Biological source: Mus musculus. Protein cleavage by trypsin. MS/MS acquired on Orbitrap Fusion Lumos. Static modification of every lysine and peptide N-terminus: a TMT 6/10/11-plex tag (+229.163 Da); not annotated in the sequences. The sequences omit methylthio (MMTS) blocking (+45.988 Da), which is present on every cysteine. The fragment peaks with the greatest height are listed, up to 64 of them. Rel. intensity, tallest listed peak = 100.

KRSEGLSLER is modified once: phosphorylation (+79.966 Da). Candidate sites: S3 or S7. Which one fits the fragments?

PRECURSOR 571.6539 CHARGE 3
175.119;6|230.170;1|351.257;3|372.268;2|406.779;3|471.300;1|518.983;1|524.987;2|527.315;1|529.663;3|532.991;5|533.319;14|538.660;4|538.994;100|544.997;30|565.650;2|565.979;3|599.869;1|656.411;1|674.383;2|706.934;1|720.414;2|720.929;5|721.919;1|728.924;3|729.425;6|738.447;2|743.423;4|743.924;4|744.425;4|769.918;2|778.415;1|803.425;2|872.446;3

ion(s): y6 at 674.383 and y7 at 803.425 | fits: S3 | does not fit: S7. The modification resides on S3; written in full, KRS[Phospho]EGLSLER.

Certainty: 99%
Identified fragments: 175.119 -> y1; 230.170 -> whole tag; 372.268 -> b2(2+); 406.779 -> b3-H3PO4(2+); 471.300 -> b4-H3PO4(2+); 538.994 -> precursor-H3PO4(3+); 565.650 -> precursor-H2O(3+); 565.979 -> precursor-NH3(3+); 599.869 -> b7-H3PO4(2+); 656.411 -> b8-H3PO4(2+); 674.383 -> y6; 720.929 -> b9-H3PO4(2+); 769.918 -> b9(2+); 803.425 -> y7; 872.446 -> y8-H3PO4